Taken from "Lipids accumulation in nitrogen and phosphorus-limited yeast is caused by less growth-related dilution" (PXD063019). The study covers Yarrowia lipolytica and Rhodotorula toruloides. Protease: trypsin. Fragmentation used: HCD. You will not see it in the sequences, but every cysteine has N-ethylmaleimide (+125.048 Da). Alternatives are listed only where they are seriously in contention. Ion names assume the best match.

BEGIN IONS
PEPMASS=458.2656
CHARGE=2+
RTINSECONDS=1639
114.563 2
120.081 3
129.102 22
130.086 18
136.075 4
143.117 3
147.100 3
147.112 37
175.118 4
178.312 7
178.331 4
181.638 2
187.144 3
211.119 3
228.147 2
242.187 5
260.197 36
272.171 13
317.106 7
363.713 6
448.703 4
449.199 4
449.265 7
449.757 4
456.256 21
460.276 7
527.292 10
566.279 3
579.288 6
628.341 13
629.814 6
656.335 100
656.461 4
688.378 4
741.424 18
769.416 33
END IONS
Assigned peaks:
ion	m/z
y1-H2O	129.102
y1-NH3	130.086
y1	147.112
b2-NH3	211.119
b2	228.147
y2-H2O	242.187
y2	260.197
precursor-H2O 2+	449.265
precursor-NH3 2+	449.757
b4	456.256
y4	460.276
b5	527.292
a6	628.341
b6	656.335
y6	688.378
a7	741.424
b7	769.416
Proposed sequence: ARLDAELK
Estimated confidence: very high
Alternatives: n/a
PTMs: none | Precursor mass error: -2.1 ppm | Bonds covered: 5 of 7 | Peptide ends: one end was not made by the enzyme | Residues whose order the peaks leave open: A1-R2, L3-D4